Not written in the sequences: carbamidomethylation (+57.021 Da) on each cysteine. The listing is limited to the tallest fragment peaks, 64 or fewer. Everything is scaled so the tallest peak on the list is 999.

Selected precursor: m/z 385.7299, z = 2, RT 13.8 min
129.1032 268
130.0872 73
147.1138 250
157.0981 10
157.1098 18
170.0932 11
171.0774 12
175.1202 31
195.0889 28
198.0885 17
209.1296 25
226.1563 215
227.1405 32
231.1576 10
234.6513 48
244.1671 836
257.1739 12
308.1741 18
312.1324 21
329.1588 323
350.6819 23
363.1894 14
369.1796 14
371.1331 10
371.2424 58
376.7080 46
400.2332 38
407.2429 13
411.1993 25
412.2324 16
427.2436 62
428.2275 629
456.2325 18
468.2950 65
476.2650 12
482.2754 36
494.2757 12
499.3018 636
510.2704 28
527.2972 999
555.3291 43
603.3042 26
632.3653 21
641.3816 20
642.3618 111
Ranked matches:
- RGDVVPK: 95%
Chemical formula: C33H59N11O10
Calculated mass: 769.4446 Da
Precursor mass error: +0.8 ppm
Explained intensity: 84%
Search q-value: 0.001
Observed mass: 769.445 Da
Labelled peaks: b5 at 527.2972, y2 at 244.1671, a5 at 499.3018, b4 at 428.2275, b3 at 329.1588, y1-H2O at 129.1032, y1 at 147.1138, y2-H2O at 226.1563, y1-NH3 at 130.0872, a4 at 400.2332, y2-NH3 at 227.1405, b5-NH3 at 510.2704, b4-NH3 at 411.1993, b3-NH3 at 312.1324

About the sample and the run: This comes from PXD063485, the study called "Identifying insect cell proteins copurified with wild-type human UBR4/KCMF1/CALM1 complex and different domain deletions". Derived from Trichoplusia ni. Conditions of this sample: strain: High Five cells; material: purified recombinant human UBR4/KCMF1/CALM1 complex with copurified insect proteins; extract: HisTrap affinity and size-exclusion purification. Digestion was done with trypsin. Fragmentation: HCD; instrument: Orbitrap Exploris 480.